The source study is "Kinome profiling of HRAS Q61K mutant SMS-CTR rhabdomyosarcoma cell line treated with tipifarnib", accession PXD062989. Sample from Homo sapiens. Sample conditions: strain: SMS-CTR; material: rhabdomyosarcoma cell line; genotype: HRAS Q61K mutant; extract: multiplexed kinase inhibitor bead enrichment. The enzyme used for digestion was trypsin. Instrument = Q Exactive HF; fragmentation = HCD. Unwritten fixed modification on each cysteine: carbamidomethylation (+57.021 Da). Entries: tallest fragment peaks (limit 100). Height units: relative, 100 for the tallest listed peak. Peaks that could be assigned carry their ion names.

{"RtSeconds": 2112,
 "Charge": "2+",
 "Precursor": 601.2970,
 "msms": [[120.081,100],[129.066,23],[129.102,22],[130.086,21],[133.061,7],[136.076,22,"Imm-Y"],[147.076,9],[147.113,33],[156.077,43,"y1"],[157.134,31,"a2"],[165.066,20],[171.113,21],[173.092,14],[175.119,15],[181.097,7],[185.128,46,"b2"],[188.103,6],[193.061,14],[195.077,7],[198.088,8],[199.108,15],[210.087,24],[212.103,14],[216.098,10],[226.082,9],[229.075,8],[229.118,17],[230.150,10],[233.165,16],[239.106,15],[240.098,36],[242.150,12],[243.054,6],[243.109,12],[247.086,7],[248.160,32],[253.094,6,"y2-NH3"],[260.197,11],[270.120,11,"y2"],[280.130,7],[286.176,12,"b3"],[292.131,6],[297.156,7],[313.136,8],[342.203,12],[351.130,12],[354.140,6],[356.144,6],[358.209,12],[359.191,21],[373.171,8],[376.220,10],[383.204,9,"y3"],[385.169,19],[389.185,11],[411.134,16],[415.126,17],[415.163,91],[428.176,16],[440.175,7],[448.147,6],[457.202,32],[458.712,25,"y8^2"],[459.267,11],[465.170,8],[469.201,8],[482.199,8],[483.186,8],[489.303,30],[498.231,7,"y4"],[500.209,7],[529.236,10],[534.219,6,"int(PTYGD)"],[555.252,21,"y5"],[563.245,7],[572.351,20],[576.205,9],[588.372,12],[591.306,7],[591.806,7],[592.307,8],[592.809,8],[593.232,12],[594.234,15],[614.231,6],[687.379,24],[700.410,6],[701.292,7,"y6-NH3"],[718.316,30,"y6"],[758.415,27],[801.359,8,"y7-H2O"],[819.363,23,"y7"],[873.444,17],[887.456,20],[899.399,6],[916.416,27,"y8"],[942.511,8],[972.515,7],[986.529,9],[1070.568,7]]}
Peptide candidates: {"LATPTYGDLNH": "very strong"}
Modifications: none
Bond coverage: 9 of 10
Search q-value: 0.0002
Taxon: Homo sapiens
Residues the ladder does not order: L1-A2